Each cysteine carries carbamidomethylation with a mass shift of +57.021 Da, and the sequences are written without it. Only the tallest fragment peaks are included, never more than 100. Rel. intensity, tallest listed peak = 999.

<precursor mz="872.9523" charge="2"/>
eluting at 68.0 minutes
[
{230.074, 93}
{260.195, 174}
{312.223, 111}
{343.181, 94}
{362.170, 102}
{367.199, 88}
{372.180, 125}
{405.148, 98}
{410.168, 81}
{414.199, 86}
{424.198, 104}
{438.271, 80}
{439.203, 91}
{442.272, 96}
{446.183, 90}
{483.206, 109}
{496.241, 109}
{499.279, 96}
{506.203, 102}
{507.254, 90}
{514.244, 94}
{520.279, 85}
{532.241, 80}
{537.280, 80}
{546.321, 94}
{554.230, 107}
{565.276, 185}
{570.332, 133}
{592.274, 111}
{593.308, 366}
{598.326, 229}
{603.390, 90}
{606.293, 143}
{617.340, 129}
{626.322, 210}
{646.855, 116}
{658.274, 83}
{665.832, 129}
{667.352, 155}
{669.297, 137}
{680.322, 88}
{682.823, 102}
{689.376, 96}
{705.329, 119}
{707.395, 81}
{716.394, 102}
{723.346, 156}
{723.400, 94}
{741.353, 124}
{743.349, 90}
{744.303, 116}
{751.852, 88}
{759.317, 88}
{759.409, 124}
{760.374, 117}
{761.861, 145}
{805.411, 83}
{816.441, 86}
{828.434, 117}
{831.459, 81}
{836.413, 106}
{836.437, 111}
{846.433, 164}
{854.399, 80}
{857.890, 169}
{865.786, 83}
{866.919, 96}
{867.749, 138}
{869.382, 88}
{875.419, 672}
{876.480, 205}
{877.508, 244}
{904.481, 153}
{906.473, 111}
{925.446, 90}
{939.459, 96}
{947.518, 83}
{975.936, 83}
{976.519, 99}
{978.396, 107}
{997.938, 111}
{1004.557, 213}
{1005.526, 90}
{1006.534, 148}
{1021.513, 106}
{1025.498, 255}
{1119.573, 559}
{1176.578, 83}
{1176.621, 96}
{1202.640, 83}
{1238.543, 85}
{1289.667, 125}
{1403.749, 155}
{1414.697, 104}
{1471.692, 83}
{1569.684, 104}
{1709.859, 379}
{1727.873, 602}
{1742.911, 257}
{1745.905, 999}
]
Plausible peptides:
  NNLNGLN[Deamidated]GAAVLGGGFGAK | 0.60
Measured neutral mass: 1743.890 Da
Identified fragments: y7 = 593.308; a6 = 598.326; b6 = 626.322; b7-H2O = 723.346; b7 = 741.353; y10 = 876.480; y11 = 947.518; y12 = 1004.557; b11-H2O = 1021.513; y13 = 1119.573; y15 = 1289.667; y16 = 1403.749

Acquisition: Origin (species): Flavobacterium johnsoniae. The sample: medium: CYE medium. Protease for the digest: trypsin. Instrument: timsTOF Pro.